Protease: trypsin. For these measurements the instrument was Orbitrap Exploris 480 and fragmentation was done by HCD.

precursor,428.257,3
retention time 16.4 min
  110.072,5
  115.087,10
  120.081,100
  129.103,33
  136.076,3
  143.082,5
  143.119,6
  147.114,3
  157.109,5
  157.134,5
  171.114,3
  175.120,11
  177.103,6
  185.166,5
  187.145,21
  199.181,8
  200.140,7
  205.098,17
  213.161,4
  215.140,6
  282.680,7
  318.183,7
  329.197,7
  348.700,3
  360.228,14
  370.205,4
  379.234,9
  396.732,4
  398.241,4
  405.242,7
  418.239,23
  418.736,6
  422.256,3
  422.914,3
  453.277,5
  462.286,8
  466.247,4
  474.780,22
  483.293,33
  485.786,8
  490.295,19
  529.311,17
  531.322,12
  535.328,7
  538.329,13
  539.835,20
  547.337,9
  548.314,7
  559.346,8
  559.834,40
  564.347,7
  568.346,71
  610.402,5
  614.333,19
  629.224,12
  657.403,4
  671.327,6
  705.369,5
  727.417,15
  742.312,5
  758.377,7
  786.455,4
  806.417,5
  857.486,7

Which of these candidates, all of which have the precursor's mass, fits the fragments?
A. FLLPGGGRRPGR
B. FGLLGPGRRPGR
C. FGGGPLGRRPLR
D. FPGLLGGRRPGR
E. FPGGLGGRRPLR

B = FGLLGPGRRPGR.

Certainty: 0.99
Ion assignments:
mz,ion
120.081,imm. F
143.119,int. GL-CO
157.109,y_1-H2O
171.114,int. GL
175.120,y_1
177.103,a_2
205.098,b_2
318.183,b_3
329.197,y_3
360.228,y_10(3+)
379.234,y_11(3+)
398.241,y_7(2+)
418.239,y_8-NH3(2+)
422.256,precursor-H2O(3+)
474.780,y_9-NH3(2+)
483.293,y_9(2+)
531.322,y_10-NH3(2+)
539.835,y_10(2+)
559.834,y_11-NH3(2+)
568.346,y_11(2+)